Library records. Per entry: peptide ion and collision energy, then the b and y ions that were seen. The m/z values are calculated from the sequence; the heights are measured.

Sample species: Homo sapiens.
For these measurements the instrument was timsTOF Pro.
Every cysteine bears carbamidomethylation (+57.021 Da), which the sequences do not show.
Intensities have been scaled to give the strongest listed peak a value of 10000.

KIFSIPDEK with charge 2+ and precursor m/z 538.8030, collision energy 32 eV
276.155 3005 [y2]
391.182 3291 [y3]
476.287 2152 [b4]
488.235 10000 [y4]
589.371 2532 [b5]
601.319 2089 [y5]
688.351 6616 [y6]
801.451 316 [b7]
835.420 4399 [y7]
948.504 2786 [y8]

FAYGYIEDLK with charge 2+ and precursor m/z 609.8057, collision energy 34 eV
260.197 4143 [y2]
375.224 4475 [y3]
504.266 4285 [y4]
617.350 6333 [y5]
780.414 1476 [y6]
837.435 10000 [y7]
1000.499 2952 [y8]
1071.536 4189 [y9]

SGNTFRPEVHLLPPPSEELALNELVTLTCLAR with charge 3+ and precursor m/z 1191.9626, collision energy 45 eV
519.271 2439 [y4]
620.318 10000 [y5]
834.450 6343 [y7]
988.485 4146 [b9]
1051.039 8213 [b19++]
1063.562 5205 [y19++]
1112.088 3901 [y20++]
1168.630 9839 [y21++]
1200.121 6831 [b22++]
1351.712 1788 [b12]

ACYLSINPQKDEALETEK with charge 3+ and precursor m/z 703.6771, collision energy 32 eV
232.075 7354 [b2]
377.203 7866 [y3]
395.138 5586 [b3]
506.246 4119 [y4]
595.254 3970 [b5]
619.330 3308 [y5]
644.325 4854 [y11++]
701.346 735 [y12++]
757.888 8970 [y13++]
801.404 5884 [y14++]
802.393 9263 [b14++]
857.947 10000 [y15++]
934.436 5811 [y8]
939.478 6396 [y16++]
1019.494 8311 [y17++]
1062.531 7500 [y9]
1287.643 5664 [y11]
1514.770 1912 [y13]

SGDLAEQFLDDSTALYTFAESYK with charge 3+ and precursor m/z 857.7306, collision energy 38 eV
260.088 10000 [b3]
397.208 7124 [y3]
573.251 3289 [b6]
597.288 6577 [y5]
701.310 2397 [b7]
744.356 2944 [y6]
845.404 2876 [y7]
848.378 2329 [b8]
1008.467 4795 [y8]
1100.010 5547 [y19++]
1121.551 3152 [y9]
1450.633 4932 [b14]

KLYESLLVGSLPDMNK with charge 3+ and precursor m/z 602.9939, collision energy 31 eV
242.186 3789 [b2]
302.642 3892 [y5++]
392.196 3652 [y3]
405.250 2389 [b3]
473.784 3481 [b8++]
507.223 2115 [y4]
534.292 3037 [b4]
602.353 1262 [b11++]
604.276 10000 [y5]
621.324 1331 [b5]
717.360 5903 [y6]
734.408 5322 [b6]
804.392 4165 [y7]
847.492 2969 [b7]
861.413 5938 [y8]
946.561 2764 [b8]
960.482 4607 [y9]
1003.582 1809 [b9]
1073.566 3652 [y10]
1090.614 1536 [b10]
1203.698 2491 [b11]

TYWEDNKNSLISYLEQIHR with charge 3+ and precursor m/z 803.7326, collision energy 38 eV
425.262 6792 [y3]
451.198 5190 [b3]
469.206 4656 [b7++]
523.275 8628 [y8++]
553.320 8550 [y4]
569.744 7559 [b9++]
579.817 10000 [y9++]
626.286 5498 [b10++]
682.363 9541 [y5]
795.447 4734 [y6]
809.310 6182 [b6]
915.479 6030 [y15++]
958.510 7710 [y7]
980.000 6870 [y16++]
1045.542 6489 [y8]
1051.448 7251 [b8]
1073.040 6411 [y17++]
1138.480 7480 [b9]
1158.627 4734 [y9]
1251.564 5039 [b10]
1358.743 6108 [y11]
1472.786 4426 [y12]

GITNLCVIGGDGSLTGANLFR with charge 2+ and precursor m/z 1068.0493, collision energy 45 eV
322.187 6694 [y2]
386.203 9771 [b4]
499.287 6230 [b5]
549.314 5229 [y4]
659.318 4307 [b6]
677.373 6538 [y6]
758.387 7461 [b7]
778.421 4077 [y7]
871.471 10000 [b8]
891.505 5308 [y8]
928.492 1923 [b9]
1035.558 4460 [y10]
1100.541 4846 [b11]
1150.585 3770 [y11]
1207.607 6538 [y12]
1264.628 5308 [y13]
1377.712 5000 [y14]

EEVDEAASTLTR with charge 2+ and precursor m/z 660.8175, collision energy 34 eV
259.092 10000 [b2]
577.330 6548 [y5]
602.230 8140 [b5]
648.367 7256 [y6]
719.405 9028 [y7]
848.447 4336 [y8]
963.474 3008 [y9]
1062.543 5132 [y10]

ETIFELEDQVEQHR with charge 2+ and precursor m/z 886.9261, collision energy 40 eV
312.178 10000 [y2]
344.182 6587 [b3]
440.236 7480 [y3]
491.250 5366 [b4]
569.279 8457 [y4]
668.347 4797 [y5]
796.406 8779 [y6]
862.419 5039 [b7]
911.433 8130 [y7]
977.446 7803 [b8]
1040.476 9429 [y8]
1153.560 4473 [y9]
1204.573 3984 [b10]
1282.602 2277 [y10]
1429.671 9839 [y11]

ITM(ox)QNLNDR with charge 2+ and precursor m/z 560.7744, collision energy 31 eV
290.146 4087 [y2]
404.189 3928 [y3]
517.273 6982 [y4]
631.316 10000 [y5]
717.360 2976 [b6]
759.374 4485 [y6]
906.410 2976 [y7]
1007.457 1945 [y8]

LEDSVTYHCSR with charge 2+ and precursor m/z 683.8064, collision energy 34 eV
243.134 5879 [b2]
358.161 5674 [b3]
422.182 2230 [y3]
445.193 6958 [b4]
544.261 3242 [b5]
559.241 4797 [y4]
645.309 4055 [b6]
722.304 4460 [y5]
823.352 7974 [y6]
922.420 7026 [y7]
1009.452 3853 [y8]
1105.462 5269 [b9]
1124.479 10000 [y9]
1253.521 2500 [y10]